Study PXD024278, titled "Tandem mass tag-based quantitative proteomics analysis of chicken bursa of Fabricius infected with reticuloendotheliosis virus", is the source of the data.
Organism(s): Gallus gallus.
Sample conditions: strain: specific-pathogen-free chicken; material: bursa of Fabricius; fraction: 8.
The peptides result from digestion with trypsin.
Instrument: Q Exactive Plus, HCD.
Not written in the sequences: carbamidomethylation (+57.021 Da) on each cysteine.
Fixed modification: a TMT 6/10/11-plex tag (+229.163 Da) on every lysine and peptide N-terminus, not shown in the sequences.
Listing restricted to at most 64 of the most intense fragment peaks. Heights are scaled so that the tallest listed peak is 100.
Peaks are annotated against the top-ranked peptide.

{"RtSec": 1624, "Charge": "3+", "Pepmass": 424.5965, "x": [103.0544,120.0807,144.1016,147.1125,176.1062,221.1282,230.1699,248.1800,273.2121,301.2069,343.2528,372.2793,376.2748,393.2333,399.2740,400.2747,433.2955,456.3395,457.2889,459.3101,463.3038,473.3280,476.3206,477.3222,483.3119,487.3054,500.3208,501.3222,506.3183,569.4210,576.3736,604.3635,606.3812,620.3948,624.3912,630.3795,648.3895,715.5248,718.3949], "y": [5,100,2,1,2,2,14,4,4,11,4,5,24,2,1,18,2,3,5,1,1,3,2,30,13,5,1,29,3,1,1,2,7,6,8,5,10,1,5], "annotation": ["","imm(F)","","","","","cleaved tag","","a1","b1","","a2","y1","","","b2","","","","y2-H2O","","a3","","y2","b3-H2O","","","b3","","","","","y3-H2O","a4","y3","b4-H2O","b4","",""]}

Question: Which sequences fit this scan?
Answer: AVTFFTK
Probability correct: 0.99
Other candidates: nothing close

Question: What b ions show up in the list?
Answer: b1, b2, b3 and b4.

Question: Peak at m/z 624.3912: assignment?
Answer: The signal at m/z 624.3912 corresponds to y3, namely the last 3 residues (FTK), charge 1+.

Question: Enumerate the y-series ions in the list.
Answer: y1, y2 and y3.